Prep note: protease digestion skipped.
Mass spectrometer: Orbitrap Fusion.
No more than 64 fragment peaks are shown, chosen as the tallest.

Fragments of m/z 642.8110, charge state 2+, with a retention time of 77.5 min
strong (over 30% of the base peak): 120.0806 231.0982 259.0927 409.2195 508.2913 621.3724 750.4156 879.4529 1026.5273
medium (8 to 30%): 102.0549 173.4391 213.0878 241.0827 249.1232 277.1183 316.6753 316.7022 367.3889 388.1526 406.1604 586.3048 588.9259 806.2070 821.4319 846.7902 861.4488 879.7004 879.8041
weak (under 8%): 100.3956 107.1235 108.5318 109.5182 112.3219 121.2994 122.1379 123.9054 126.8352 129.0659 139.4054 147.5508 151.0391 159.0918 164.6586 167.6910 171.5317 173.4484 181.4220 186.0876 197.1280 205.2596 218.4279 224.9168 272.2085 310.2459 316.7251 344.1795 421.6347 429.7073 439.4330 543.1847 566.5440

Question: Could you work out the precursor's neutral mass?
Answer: First m/z − 1.00728, then × 2: 1283.607 Da.

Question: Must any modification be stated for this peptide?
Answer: No modification to report.

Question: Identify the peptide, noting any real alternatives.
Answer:
- EEFEELVRAY [99%]

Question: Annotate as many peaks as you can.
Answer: 102.0549 (a1+), 120.0806 (imm(F)), 231.0982 (a2+), 241.0827 (b2-H2O+), 249.1232 (internal EF-CO), 259.0927 (b2+), 277.1183 (internal EF), 388.1526 (b3-H2O+), 406.1604 (b3+), 409.2195 (y3+), 508.2913 (y4+), 621.3724 (y5+), 750.4156 (y6+), 861.4488 (y7-H2O+), 879.4529 (y7+), 1026.5273 (y8+)

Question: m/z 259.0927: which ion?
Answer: m/z 259.0927 corresponds to b2+, i.e. the first 2 residues (EE), charge 1+.

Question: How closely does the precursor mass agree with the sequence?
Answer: The calculated m/z equals 642.8090; accordingly, the error equals +3.2 ppm.

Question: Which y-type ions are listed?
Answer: y3, y4, y5, y6, y7 and y8.

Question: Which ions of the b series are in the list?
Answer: b2 and b3.